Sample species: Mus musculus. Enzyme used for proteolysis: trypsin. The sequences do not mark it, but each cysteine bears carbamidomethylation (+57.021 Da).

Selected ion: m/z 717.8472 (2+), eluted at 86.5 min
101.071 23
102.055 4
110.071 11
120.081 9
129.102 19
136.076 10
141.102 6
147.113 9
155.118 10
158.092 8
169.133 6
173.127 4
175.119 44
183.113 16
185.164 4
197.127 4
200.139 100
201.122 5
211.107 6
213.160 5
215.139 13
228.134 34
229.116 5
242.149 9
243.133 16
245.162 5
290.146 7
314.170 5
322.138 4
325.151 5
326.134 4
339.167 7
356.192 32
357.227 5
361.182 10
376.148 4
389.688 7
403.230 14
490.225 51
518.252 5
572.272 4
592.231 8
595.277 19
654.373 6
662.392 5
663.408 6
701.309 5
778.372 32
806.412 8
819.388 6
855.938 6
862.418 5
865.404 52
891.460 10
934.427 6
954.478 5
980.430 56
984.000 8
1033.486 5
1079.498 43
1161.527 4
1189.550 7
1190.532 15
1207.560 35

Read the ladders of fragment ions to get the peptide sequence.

For precursor m/z 717.8472 and charge 2+: neutral mass 1433.680 Da.

Reading the y ions from the C-terminus, with water plus a proton (19.018) as the start:
y1 175.119: +156.101 = R
y2 290.146: +115.027 = a mass that would fit D
y3 403.230: +113.084 = L/I
y4 518.252: +115.022 = D
y6 778.372: +260.120 = possibly L/I + M(+15.99), or P + Y (order not shown)
y7 865.404: +87.032 = S
y8 980.430: +115.026 = D
y9 1079.498: +99.068 = V
y10 1207.560: +128.062 = Q
Subtracting the last y ion from MH+: 227.13 = possibly A + R, or L/I + N, or Q + V (order not shown)

b ions read from the N-terminal end; the starting point is a proton (1.007):
b2 228.134: +227.127 = possibly A + R, or L/I + N, or Q + V (order not shown)
b3 356.192: +128.058 = Q

So far the sequence reads <227.127>QVDS<260.120>DL<115.027>R, with masses in place of the unread parts. I and L are not distinguished.

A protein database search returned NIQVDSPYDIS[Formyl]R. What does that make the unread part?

NI weighs 227.127, for the gap of 227.127.
PY weighs 260.116, for the gap of 260.120.
S[Formyl] weighs 115.027, for the gap of 115.027.
Its calculated mass is 1433.679 Da, and the precursor gives 1433.680.

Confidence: fairly high
Annotation:
175.12  y1
290.15  y2
403.23  y3
518.25  y4
778.37  y6
389.69  y6²⁺
865.40  y7
980.43  y8
1079.50  y9
1207.56  y10
228.13  b2
356.19  b3
158.09  y1-NH3
1189.55  y10-H2O
1190.53  y10-NH3
595.28  y10-H2O²⁺
211.11  b2-NH3
339.17  b3-NH3
200.14  a2
201.12  int(DI-CO)
229.12  int(DI)
242.15  int(IQ)
376.15  int(PYD)
101.07  imm Q
136.08  imm Y